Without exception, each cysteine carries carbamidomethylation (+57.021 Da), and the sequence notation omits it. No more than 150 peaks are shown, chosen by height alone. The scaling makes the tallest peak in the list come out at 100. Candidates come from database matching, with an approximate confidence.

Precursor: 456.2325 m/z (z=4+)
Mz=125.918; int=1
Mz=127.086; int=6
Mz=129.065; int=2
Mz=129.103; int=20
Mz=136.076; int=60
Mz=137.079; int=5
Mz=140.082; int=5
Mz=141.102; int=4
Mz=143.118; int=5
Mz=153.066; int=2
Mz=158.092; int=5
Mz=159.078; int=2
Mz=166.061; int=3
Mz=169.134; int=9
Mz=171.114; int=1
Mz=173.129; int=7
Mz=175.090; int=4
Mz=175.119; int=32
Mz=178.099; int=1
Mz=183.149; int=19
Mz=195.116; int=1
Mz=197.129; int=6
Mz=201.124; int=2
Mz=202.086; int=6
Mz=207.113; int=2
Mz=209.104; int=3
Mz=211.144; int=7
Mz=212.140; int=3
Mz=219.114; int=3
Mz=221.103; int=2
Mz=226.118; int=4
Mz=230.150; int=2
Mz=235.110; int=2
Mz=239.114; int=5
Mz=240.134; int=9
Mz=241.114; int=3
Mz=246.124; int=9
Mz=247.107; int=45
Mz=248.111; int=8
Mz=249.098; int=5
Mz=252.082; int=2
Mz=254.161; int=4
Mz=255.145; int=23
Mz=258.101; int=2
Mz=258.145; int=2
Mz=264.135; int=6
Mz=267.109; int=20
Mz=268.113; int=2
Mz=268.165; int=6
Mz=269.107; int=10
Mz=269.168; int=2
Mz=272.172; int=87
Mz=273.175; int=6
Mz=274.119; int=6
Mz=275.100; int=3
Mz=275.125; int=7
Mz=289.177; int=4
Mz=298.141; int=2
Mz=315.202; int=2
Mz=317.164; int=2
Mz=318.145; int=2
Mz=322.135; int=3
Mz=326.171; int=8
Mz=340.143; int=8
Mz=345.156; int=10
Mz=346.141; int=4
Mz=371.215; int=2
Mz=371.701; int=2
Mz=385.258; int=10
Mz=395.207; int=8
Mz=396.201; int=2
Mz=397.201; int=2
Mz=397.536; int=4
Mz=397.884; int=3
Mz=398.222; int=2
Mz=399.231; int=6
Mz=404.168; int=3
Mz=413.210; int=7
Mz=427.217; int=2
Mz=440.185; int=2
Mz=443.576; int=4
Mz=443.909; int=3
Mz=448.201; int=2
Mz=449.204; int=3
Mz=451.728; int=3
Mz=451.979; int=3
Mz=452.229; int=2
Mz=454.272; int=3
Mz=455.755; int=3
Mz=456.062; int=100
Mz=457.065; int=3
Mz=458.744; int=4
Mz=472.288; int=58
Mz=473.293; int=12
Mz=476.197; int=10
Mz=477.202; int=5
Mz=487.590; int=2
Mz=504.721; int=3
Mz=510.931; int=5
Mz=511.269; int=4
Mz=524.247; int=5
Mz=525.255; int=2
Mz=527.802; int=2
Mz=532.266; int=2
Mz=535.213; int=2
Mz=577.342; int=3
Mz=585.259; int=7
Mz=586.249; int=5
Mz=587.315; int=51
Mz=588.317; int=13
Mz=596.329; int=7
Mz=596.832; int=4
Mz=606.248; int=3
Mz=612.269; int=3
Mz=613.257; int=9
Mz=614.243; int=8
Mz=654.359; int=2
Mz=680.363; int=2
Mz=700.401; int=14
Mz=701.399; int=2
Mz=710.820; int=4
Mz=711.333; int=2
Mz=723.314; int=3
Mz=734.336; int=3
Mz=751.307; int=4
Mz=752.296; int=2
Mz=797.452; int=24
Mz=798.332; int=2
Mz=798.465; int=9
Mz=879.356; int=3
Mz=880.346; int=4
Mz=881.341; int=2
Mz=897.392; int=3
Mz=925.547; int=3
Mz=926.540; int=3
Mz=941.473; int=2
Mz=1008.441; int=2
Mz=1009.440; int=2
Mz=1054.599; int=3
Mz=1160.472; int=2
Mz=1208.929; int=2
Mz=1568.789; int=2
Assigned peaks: y1 +R at 175.119, y2 +P at 272.172, y3 +L at 385.258, y4 +S at 472.288, y5 +D at 587.315, y6 +L at 700.401, y7 +P at 797.452, y7++ at 399.231, y8 +K at 925.547, y9 +E at 1054.599, y9++ at 527.802, y10++ +H at 596.329, y10+++ at 397.884, y11+++ +H at 443.576, y13+++ +AM at 510.931, y1-NH3 at 158.092, y2-H2O at 254.161, y2-NH3 at 255.145, y4-H2O at 454.272, b2-H2O at 274.119, b2-NH3 at 275.100, b3-H2O at 345.156, b3-NH3 at 346.141, b4-H2O at 476.197, b5-H2O at 613.257, b5-NH3 at 614.243, b6-NH3 at 751.307, b7-H2O at 879.356, b7-NH3 at 880.346, b7-H2O++ at 440.185, b8-NH3 at 1008.441, b8-NH3++ at 504.721, b12-NH3++ at 710.820, a2 at 264.135, p-H2O++++ at 451.728, p-NH3++++ at 451.979, SL-CO internal at 173.129, PL-CO internal at 183.149, SL internal at 201.124, YA-CO internal at 207.113, PL internal at 211.144, EK-CO internal at 230.150, YA internal at 235.110, HE-CO internal at 239.114, EK-H2O internal at 240.134, MH-CO internal at 241.114, HE-H2O internal at 249.098, EK internal at 258.145, HE internal at 267.109, MH internal at 269.107, HH internal at 275.125, PLD internal at 326.171, AMH internal at 340.143, HEK internal at 395.207, HHE internal at 404.168, AMHH internal at 477.202, HHEK internal at 532.266, MHHE internal at 535.213, Y immonium at 136.076, Y immonium 13C at 137.079, HE internal 13C at 268.113, y2 13C at 273.175, y10+++ 13C at 398.222, y11+++ 13C at 443.909, p-NH3++++ 13C at 452.229, y4 13C at 473.293, y13+++ 13C at 511.269, y5 13C at 588.317, y10++ 13C at 596.832, y6 13C at 701.399, b7-NH3 13C at 881.341, b8-NH3 13C at 1009.440
Peptide candidates:
  QYAMHHEKPLDSLPR	0.99
Mods: none
Elemental formula: C80H124N24O23S
Monoisotopic mass: 1820.8992 Da
Error: +0.9 ppm
Matched intensity: 64%
Cleavages seen: 12 of 14
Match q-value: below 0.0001
Organism: Leishmania tarentolae
Observed mass: 1820.901 Da
Order not fixed by the main ion series: Q1-Y2, A3-M4

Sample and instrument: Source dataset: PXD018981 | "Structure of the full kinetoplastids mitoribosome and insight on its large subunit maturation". The study's record names Leishmania tarentolae and Trypanosoma cruzi cruzi. Peptides were produced with trypsin as the protease. Instrument = Q Exactive.